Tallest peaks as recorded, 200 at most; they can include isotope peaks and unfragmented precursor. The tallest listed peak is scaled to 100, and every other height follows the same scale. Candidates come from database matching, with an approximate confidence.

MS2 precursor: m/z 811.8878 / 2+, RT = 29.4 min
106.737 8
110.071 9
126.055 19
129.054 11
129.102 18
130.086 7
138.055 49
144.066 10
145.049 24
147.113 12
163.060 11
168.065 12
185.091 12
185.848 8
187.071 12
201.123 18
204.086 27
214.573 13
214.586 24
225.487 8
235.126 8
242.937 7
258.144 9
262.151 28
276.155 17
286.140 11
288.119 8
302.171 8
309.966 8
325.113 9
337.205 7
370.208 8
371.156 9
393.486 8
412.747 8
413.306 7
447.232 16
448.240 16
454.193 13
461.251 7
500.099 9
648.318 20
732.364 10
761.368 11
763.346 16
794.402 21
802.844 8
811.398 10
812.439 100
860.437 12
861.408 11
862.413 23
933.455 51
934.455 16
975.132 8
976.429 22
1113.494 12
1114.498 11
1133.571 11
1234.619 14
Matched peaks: 129.102 y1-H2O; 130.086 y1-NH3; 147.113 y1; 187.071 b2; 258.144 y2-H2O; 276.155 y2; 286.140 int AVD; 288.119 b3; 371.156 b4-H2O; 648.318 y6; 761.368 b7; 763.346 y7; 860.437 b8; 862.413 y8; 933.455 y9; 934.455 y9 isotope; 1133.571 y10; 1234.619 y11
Ranking:
1. GETTTK[Lactyl]AVDAETAEK [75%]
Neutral mass: 1621.761 Da

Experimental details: Sample from Homo sapiens. The proteins had been digested by trypsin. The mass spectrometer used was Q Exactive HF, with HCD as the fragmentation method.